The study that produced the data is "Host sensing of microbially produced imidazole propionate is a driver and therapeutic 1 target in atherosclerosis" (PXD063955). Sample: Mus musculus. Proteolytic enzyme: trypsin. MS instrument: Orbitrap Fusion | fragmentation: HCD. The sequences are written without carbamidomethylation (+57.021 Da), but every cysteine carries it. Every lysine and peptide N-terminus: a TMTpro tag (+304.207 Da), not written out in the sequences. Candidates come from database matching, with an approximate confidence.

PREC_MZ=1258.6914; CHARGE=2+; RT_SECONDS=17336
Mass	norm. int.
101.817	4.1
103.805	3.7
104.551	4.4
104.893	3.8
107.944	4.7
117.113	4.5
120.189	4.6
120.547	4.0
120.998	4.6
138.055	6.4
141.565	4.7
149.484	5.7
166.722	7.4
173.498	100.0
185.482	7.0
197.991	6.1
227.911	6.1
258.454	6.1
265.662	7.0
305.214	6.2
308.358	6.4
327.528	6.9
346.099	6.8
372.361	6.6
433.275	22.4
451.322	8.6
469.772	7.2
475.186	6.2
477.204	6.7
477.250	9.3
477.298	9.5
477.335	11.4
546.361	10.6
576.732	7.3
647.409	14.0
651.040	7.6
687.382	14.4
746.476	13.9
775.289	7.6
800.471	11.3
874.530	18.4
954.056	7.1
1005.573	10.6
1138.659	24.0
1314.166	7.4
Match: QLTVQMMQNPQILAALQER (99%)
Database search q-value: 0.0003
Protein's organism: Mus musculus
Marked peaks: 305.214: whole tag, 433.275: b1, 546.361: b2, 647.409: b3, 687.382: y6, 746.476: b4, 800.471: y7, 874.530: b5, 1005.573: b6, 1138.659: y10